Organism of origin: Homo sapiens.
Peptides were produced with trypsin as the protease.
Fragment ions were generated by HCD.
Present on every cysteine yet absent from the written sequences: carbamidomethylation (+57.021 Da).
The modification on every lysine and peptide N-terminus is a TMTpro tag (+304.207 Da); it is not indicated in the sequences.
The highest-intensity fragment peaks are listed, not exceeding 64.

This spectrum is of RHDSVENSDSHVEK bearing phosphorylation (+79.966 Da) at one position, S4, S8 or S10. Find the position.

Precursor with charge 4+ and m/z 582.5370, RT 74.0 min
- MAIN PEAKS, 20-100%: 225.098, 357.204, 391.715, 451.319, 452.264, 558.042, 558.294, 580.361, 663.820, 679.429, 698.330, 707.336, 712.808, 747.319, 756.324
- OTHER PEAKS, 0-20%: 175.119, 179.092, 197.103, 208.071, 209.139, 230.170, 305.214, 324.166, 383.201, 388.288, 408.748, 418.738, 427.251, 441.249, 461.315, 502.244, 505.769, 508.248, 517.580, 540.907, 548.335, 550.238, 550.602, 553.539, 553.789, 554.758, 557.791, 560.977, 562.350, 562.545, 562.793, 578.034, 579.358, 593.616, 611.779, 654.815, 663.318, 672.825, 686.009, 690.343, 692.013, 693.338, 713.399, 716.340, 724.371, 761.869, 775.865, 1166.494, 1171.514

The fragment evidence, b6++ at 554.758, b7++ at 611.779 and y10++ at 724.371, agrees with S4 but not with S8. Ion(s) y5++ at 452.264, b6++ at 554.758 and b9++ at 712.808: match for S4, no match for S10. Modified at S4: RHDS(+79.97)VENSDSHVEK.

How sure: very strong
Assignments:
- internal SH-CO, 197.103
- internal SH, 225.098
- whole tag, 305.214
- internal SHV, 324.166
- b3++, 357.204
- b4-H3PO4++, 391.715
- y4++, 408.748
- b5-H3PO4++, 441.249
- y1, 451.319
- y5++, 452.264
- b1, 461.315
- b6-H3PO4++, 505.769
- b11+++, 550.238
- b6++, 554.758
- precursor-H3PO4++++, 558.042
- precursor-H3PO4++++ isotope, 558.294
- y2-H2O, 562.350
- b7-H3PO4++, 562.793
- precursor-H2O++++, 578.034
- y2, 580.361
- b7++, 611.779
- b9-H3PO4++, 663.820
- y3, 679.429
- b10-H3PO4++, 707.336
- b9++, 712.808
- b3, 713.399
- y10++, 724.371
- b10-H2O++, 747.319
- b10++, 756.324
- b11-H3PO4++, 775.865